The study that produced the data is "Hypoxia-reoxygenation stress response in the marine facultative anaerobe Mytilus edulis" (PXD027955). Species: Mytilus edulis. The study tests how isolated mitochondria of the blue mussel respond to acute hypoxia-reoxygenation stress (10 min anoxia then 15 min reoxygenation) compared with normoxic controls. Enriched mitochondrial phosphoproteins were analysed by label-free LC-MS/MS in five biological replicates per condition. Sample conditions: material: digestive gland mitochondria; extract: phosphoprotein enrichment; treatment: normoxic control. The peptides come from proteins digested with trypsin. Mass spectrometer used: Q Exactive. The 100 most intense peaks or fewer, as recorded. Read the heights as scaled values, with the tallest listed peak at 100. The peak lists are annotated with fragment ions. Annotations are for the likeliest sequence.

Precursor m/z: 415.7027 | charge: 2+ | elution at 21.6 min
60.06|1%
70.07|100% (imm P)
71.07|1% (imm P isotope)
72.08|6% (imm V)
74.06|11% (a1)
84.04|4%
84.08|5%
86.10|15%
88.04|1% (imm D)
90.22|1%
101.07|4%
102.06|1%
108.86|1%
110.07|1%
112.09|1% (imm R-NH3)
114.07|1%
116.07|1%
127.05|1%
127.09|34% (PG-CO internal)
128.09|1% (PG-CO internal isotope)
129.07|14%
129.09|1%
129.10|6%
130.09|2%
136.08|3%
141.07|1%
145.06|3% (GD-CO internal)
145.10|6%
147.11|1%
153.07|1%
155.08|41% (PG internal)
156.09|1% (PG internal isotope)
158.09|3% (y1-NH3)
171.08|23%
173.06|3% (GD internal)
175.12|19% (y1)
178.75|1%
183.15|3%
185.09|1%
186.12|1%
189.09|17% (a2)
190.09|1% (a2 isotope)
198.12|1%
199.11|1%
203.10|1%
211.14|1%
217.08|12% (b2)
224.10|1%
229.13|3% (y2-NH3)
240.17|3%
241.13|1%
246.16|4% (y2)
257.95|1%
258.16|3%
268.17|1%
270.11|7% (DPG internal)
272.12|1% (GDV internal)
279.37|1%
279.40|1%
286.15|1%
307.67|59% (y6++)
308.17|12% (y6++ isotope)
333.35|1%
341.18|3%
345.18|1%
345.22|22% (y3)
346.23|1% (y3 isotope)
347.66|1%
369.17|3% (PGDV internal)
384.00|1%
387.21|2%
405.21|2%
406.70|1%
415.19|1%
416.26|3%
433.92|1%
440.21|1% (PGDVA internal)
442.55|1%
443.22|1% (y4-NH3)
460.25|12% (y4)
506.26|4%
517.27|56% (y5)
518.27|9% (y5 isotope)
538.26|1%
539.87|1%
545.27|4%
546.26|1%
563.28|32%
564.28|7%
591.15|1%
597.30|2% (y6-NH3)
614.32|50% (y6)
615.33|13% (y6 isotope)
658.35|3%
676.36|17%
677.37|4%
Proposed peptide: TDPGDVAR
Estimated confidence: almost certain, 99%
Calculated monoisotopic mass: 829.3930 Da
Intensity explained: 71%
Precursor neutral mass: 829.391 Da
Residues the ladder does not order: T1-D2